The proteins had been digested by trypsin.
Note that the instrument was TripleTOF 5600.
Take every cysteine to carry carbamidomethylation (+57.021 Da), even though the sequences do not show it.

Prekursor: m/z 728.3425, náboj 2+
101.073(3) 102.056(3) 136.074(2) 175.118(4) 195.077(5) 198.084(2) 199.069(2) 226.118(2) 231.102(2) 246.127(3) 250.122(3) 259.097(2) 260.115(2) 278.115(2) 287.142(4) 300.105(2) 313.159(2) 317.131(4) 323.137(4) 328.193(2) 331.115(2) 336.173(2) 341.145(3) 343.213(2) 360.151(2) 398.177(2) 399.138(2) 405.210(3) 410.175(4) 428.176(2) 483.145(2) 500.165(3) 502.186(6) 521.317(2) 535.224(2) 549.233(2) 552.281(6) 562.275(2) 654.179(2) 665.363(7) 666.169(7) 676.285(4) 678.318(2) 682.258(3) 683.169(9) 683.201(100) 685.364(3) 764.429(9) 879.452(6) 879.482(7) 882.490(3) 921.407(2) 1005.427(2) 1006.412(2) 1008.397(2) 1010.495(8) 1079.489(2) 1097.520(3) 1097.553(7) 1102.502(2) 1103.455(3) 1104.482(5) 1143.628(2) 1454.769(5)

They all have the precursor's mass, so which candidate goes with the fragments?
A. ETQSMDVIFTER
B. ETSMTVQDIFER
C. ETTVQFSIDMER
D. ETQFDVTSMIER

Selected: A, ETQSMDVIFTER. The matched b and y ions number 8 for A, 1 for B, 1 for C and 2 for D.

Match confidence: 0.99
Marked peaks: {"102.056": "a1", "175.118": "y1", "341.145": "b3-H2O", "405.210": "y3", "428.176": "b4-H2O", "552.281": "y4", "665.363": "y5", "764.429": "y6", "879.452": "y7", "1010.495": "y8", "1097.520": "y9"}